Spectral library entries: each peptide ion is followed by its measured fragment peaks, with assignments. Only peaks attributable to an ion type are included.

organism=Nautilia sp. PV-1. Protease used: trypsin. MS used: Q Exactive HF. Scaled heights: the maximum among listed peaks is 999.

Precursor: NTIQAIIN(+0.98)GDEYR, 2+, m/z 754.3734
136.075/999 imm. Y
867.380/453 y7
980.460/411 y8
639.271/389 y5
1051.499/388 y9
1179.552/361 y10
216.097/268 b2
311.171/231 b3-18
175.119/137 y1
188.102/122 a2
329.181/121 b3
198.086/113 b2-18
1162.531/92 y10-17
1292.645/89 y11
ID confidence: secure, 98%

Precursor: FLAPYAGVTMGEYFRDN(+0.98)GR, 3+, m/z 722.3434
917.413/999 y16^2+
233.165/830 a2
232.140/726 y2
787.353/722 y14^2+
261.159/682 b2
120.081/669 imm. F
347.167/589 y3
136.075/490 imm. Y
868.884/490 y15^2+
228.134/450 int AGV
233.128/435 int PY-28
952.931/388 y17^2+
611.943/366 y16^3+
751.836/348 y13^2+
332.160/253 int APY
261.123/216 int PY
141.102/106 int AP-28
332.195/94 b3
623.267/85 y10^2+
673.787/81 y11^2+
175.119/77 y1
235.108/71 int YA
389.178/71 int PYAG
201.123/70 int VT
187.071/59 int GE
169.097/56 int AP
ID confidence: secure, 98%